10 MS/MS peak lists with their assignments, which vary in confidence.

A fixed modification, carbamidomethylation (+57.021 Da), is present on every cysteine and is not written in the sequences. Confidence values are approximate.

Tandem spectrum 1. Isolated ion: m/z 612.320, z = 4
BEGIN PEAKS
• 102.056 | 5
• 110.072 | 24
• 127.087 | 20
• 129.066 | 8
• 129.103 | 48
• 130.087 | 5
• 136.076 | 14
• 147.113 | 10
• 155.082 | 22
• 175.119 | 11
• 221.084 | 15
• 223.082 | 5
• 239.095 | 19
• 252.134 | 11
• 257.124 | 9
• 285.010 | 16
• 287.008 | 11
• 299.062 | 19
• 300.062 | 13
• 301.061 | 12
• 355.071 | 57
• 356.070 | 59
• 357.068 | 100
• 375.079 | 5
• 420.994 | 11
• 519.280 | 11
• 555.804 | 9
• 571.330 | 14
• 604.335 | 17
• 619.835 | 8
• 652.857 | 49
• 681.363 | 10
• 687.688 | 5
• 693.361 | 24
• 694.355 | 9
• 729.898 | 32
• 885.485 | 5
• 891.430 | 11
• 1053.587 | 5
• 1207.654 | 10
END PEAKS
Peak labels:
  175.12 y1
  571.33 y6
  885.49 y9
  1053.59 y11
  555.80 y12(2+)
  1207.65 y13
  604.34 y13(2+)
  652.86 y14(2+)
  681.36 y15(2+)
  729.90 y16(2+)
  519.28 y17(3+)
  891.43 b11
  129.10 a2
  252.13 GPP internal
  102.06 E immonium
Putative IDs:
* VGPPGPSGNAGPPGPPGPAGKEGGKGPR [fairly confident]
Intensity explained: 33%
Protein's organism: Homo sapiens
Observed mass: 2445.251 Da

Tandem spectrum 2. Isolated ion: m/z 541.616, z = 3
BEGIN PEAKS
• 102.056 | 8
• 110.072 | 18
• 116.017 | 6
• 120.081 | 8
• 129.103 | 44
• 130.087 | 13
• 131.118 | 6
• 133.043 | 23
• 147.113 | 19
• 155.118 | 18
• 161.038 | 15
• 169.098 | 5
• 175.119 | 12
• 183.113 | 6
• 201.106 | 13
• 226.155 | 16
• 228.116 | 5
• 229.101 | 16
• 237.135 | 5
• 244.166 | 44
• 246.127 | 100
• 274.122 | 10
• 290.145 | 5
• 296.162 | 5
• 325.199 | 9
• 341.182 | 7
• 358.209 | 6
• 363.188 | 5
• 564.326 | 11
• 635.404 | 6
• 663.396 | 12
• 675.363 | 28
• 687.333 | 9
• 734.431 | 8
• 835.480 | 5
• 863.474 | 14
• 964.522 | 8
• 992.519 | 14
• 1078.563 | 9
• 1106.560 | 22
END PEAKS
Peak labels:
  147.11 y1
  244.17 y2
  358.21 y3
  687.33 y6
  675.36 y13(2+)
  274.12 b2
  129.10 y1-H2O
  130.09 y1-NH3
  226.16 y2-H2O
  341.18 y3-NH3
  133.04 a1
  246.13 a2
  169.10 PA internal
  325.20 PAR internal
  564.33 PARAPA internal
  102.06 E immonium
Putative IDs:
* CLPARAPAVAEENPK [fairly confident]
Intensity explained: 59%
Protein's organism: Homo sapiens
Observed mass: 1621.826 Da

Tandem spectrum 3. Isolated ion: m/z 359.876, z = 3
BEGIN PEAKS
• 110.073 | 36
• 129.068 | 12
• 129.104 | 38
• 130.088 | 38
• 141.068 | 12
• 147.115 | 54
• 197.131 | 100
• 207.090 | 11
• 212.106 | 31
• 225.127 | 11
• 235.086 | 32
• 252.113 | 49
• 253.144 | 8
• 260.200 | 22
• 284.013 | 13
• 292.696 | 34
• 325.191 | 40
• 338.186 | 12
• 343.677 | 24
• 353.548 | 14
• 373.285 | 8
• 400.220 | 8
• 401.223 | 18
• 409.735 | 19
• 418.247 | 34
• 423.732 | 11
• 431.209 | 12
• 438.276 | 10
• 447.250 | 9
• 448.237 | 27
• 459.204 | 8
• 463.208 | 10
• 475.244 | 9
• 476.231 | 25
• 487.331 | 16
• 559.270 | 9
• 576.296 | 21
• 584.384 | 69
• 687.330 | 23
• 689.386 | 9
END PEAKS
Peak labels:
  147.12 y1
  260.20 y2
  373.29 y3
  487.33 y4
  584.38 y5
  292.70 y5(2+)
  418.25 y7(2+)
  129.10 y1-H2O
  130.09 y1-NH3
  409.74 y7-NH3(2+)
  225.13 b2-H2O
  476.23 b4-H2O
  687.33 b6-H2O
  212.11 PN internal
  252.11 NH internal
  325.19 PNI internal
  438.28 PNII internal
  463.21 NHPN internal
  110.07 H immonium
Putative IDs:
* Q(deam)LNHPNIIK [leaning]
* QLN(deam)HPNIIK [doubtful]
Protein's organism: Homo sapiens
Observed mass: 1076.606 Da

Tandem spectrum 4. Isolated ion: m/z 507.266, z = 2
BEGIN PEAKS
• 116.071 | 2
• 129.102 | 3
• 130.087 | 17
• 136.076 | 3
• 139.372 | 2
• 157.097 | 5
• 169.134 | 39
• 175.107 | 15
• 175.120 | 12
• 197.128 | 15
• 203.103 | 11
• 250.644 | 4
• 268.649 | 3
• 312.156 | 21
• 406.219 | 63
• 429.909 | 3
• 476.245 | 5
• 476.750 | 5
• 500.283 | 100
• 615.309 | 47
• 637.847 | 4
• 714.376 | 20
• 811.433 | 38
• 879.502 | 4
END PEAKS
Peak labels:
  175.12 y1
  500.28 y4
  250.64 y4(2+)
  615.31 y5
  714.38 y6
  811.43 y7
  406.22 y7(2+)
  203.10 b2
  175.11 a2
  169.13 PV-CO internal
  197.13 PV internal
  312.16 PVD internal
Putative IDs:
* TTPVDPIDR [confident]
Intensity explained: 88%
Protein's organism: Homo sapiens
Observed mass: 1012.517 Da

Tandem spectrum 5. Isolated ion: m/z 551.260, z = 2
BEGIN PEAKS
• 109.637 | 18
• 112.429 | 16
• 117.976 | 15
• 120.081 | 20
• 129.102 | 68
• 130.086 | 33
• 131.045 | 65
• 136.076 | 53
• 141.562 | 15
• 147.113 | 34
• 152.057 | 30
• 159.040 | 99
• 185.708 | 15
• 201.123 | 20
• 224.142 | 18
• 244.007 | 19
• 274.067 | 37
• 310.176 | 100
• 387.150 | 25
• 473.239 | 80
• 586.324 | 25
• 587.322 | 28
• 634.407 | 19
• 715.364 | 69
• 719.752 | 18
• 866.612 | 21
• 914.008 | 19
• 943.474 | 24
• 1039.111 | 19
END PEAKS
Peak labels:
  147.11 y1
  310.18 y2
  473.24 y3
  586.32 y4
  715.36 y5
  943.47 y7
  159.04 b1
  274.07 b2
  387.15 b3
  129.10 y1-H2O
  130.09 y1-NH3
  131.05 a1
  136.08 Y immonium
Putative IDs:
* (carb)-DDLELYYK [confident]
Intensity explained: 70%
Protein's organism: Homo sapiens
Observed mass: 1100.505 Da

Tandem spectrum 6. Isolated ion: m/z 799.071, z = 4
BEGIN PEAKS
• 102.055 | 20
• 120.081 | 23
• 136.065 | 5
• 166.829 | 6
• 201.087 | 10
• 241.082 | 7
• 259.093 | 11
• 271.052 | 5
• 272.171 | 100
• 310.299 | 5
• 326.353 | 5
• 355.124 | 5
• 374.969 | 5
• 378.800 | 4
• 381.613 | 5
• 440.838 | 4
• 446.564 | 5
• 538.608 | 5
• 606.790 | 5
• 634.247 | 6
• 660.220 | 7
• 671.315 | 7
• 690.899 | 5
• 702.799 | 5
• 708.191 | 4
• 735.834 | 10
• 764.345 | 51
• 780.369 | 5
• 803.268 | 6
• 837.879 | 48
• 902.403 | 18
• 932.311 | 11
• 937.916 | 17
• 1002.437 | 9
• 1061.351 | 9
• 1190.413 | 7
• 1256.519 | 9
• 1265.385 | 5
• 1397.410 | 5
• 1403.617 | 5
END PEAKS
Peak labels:
  272.17 y2
  606.79 y10(2+)
  671.32 y11(2+)
  735.83 y12(2+)
  764.35 y13(2+)
  837.88 y14(2+)
  902.40 y15(2+)
  937.92 y16(2+)
  1002.44 y17(2+)
  803.27 b7
  932.31 b8
  1061.35 b9
  1190.41 b10
  355.12 b3-H2O
  102.06 a1
  201.09 EA internal
  241.08 EE-H2O internal
  259.09 EE internal
  120.08 F immonium
Putative IDs:
* ENEN(deam)GEEEEEEAEFGEEDLFHQQGDPR [fairly confident]
Intensity explained: 77%
Protein's organism: Homo sapiens
Observed mass: 3192.255 Da

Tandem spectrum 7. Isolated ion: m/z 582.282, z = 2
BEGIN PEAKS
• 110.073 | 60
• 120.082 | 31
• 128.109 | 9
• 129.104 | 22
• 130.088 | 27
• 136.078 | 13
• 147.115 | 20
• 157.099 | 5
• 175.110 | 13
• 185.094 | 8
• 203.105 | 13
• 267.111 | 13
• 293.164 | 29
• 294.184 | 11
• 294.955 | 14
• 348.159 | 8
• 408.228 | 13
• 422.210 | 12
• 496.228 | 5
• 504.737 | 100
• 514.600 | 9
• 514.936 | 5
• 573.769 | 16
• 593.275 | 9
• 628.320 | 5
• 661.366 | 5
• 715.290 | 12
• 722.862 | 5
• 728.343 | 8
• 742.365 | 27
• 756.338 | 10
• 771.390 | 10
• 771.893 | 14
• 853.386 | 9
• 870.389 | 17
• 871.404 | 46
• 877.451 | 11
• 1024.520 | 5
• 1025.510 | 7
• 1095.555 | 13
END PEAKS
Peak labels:
  147.12 y1
  294.18 y2
  408.23 y3
  628.32 y5
  742.37 y6
  871.40 y7
  504.74 y8(2+)
  293.16 b2
  422.21 b3
  593.28 b5
  756.34 b6
  870.39 b7
  129.10 y1-H2O
  130.09 y1-NH3
  853.39 y7-H2O
  496.23 y8-NH3(2+)
  128.11 a1
  728.34 a6
  573.77 p-NH3(2+)
  267.11 HE internal
  110.07 H immonium
  120.08 F immonium
  136.08 Y immonium
Putative IDs:
* (ac)-IHENGYNFK [confident]
Intensity explained: 77%
Observed mass: 1162.549 Da

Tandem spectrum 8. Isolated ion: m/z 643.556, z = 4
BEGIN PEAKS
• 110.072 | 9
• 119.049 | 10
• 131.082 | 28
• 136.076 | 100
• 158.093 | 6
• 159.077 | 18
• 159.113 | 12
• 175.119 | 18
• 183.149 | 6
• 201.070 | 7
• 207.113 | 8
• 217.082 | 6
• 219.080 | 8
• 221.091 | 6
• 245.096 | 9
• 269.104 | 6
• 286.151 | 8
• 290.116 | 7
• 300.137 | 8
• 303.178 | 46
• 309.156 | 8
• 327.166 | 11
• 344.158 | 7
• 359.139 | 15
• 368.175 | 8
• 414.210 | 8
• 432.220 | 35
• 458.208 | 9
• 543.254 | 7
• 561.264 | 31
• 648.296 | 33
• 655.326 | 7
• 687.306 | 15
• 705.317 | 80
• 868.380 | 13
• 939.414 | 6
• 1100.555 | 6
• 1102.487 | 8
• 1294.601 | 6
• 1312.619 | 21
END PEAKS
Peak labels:
  175.12 y1
  303.18 y2
  432.22 y3
  561.26 y4
  648.30 y5
  705.32 y6
  868.38 y7
  939.41 y8
  1102.49 y9
  1312.62 y11
  159.08 b2
  290.12 b3
  158.09 y1-NH3
  286.15 y2-NH3
  414.21 y3-H2O
  543.25 y4-H2O
  687.31 y6-H2O
  344.16 y6-H2O(2+)
  1294.60 y11-H2O
  359.14 b4-H2O
  458.21 b5-H2O
  131.08 a2
  201.07 MS-H2O internal
  217.08 SE internal
  219.08 MS internal
  221.09 YG internal
  368.18 VMH internal
  110.07 H immonium
  136.08 Y immonium
Putative IDs:
* SAMSVQSSLVMHPIYAYGSEEQR selected as M+1 [fairly confident]
Intensity explained: 86%
Protein's organism: Homo sapiens
Observed mass: 2570.195 Da (M+1 peak)

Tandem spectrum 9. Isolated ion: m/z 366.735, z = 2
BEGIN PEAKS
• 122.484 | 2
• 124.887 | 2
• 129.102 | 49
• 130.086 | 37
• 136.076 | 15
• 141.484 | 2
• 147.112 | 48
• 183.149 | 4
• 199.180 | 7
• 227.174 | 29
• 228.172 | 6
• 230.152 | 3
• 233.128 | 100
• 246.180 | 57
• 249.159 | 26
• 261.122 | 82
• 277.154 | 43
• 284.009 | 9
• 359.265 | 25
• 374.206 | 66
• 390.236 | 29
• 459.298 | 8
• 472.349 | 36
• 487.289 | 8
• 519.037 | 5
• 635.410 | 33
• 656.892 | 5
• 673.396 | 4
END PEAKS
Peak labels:
  147.11 y1
  246.18 y2
  359.27 y3
  472.35 y4
  635.41 y5
  261.12 b2
  374.21 b3
  487.29 b4
  129.10 y1-H2O
  130.09 y1-NH3
  228.17 y2-H2O
  233.13 a2
  459.30 a4
  199.18 II-CO internal
  227.17 II internal
  249.16 YI-CO internal
  277.15 YI internal
  390.24 YII internal
  136.08 Y immonium
Putative IDs:
* PYIIVK [confident]
Intensity explained: 95%
Protein's organism: Homo sapiens
Observed mass: 731.455 Da

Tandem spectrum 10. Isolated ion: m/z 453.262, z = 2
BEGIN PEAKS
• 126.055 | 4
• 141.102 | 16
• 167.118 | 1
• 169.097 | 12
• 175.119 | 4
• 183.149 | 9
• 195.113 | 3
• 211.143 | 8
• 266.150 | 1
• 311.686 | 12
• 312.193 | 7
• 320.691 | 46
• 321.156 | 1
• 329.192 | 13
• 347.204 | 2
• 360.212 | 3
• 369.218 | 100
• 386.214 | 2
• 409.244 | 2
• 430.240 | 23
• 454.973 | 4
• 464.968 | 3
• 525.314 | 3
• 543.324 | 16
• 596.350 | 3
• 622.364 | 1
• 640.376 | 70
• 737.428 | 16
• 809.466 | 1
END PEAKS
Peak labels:
  175.12 y1
  329.19 y3
  430.24 y4
  543.32 y5
  640.38 y6
  320.69 y6(2+)
  737.43 y7
  369.22 y7(2+)
  169.10 b2
  266.15 b3
  525.31 y5-H2O
  622.36 y6-H2O
  311.69 y6-H2O(2+)
  360.21 y7-H2O(2+)
  141.10 a2
  167.12 PP-CO internal
  183.15 PL-CO internal
  195.11 PP internal
  211.14 PL internal
  312.19 PLT internal
  409.24 PPLT internal
Putative IDs:
* PAPPLTPGR [confident]
Intensity explained: 95%
Protein's organism: Homo sapiens
Observed mass: 904.509 Da

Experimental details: Sample from Homo sapiens. Protein digestion was performed with trypsin. Precursor fragmentation: HCD.